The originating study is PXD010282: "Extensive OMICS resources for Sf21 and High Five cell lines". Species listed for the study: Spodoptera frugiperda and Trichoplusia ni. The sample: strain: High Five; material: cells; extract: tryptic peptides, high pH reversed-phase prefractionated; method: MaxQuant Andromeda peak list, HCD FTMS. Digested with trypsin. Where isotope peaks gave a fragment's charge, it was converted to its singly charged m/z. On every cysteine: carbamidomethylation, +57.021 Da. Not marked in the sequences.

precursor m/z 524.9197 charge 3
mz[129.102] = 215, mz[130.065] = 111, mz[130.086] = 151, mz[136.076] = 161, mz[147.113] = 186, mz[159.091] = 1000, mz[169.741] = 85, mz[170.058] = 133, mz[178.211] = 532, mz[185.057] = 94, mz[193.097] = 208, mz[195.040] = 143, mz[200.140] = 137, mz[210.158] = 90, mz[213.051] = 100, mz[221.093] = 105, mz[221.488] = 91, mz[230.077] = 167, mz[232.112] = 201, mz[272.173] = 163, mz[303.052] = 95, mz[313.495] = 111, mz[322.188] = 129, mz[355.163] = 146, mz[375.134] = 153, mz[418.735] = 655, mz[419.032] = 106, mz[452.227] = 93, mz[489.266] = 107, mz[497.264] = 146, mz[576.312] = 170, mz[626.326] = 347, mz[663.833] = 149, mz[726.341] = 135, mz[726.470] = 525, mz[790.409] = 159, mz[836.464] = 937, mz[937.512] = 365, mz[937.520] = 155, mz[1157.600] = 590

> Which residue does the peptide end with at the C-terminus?
It is lysine (K).

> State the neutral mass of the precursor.
It comes to 1571.737 Da, via (m/z − 1.00728) × 3.

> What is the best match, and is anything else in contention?
DNWGYTPLHEAAAK
Confidence: 99%

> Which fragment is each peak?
{"y1+": 147.113, "y5+": 489.266, "y6+": 626.326, "y8+": 836.464, "y8++": 418.735, "y9+": 937.512, "y11+": 1157.600, "b2+": 230.077, "y1-H2O+": 129.102, "y1-NH3+": 130.086, "y2-H2O+": 200.140, "y12-NH3++": 663.833, "b2-NH3+": 213.051, "internal-GY-CO": 193.097, "internal-GY": 221.093, "imm Y": 136.076, "imm W": 159.091}

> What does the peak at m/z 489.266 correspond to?
At m/z 489.266 the ion is y5+, which denotes the last 5 residues (EAAAK), charge 1+.